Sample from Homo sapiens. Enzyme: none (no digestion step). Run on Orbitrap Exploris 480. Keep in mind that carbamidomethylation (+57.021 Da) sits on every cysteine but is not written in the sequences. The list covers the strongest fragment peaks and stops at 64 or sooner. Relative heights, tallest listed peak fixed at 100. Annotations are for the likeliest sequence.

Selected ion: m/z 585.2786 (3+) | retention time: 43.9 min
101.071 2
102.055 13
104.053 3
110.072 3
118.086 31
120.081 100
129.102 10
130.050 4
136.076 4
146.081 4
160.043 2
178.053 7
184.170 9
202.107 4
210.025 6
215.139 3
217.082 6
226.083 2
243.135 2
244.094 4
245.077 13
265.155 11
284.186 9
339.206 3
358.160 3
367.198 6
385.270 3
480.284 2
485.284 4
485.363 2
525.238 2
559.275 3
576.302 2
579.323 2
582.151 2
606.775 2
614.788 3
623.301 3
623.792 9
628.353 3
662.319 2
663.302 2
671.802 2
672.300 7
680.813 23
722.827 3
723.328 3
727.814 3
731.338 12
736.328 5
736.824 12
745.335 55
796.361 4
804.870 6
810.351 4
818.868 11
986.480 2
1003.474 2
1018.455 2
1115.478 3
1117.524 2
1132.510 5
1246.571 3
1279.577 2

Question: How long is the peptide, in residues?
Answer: Length: 14 residues.

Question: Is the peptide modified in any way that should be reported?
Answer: No.

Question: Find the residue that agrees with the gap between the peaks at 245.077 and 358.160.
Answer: Between the peaks lies a gap of 113.083, matching leucine or isoleucine (L/I), for which the residue mass is 113.084.

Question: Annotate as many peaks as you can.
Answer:
mz,ion
118.09,y1 +V
265.16,y2 +F
245.08,b2 +DE
358.16,b3 +I
1117.52,b9
559.28,b9++
1246.57,b10 +E
623.79,b10++
680.81,b11++ +N
745.34,b12++ +E
818.87,b13++ +F
614.79,b10-H2O++
671.80,b11-H2O++
672.30,b11-NH3++
736.33,b12-H2O++
736.82,b12-NH3++
810.35,b13-NH3++
217.08,a2
215.14,EI-CO internal
226.08,EN-H2O internal
243.14,EI internal
244.09,EN internal
102.06,imm. E
104.05,imm. M
120.08,imm. F

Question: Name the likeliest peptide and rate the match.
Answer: DEINKRTEMENEFV (0.90)

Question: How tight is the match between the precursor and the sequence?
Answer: We calculate m/z 585.2736, so the error is +8.6 ppm.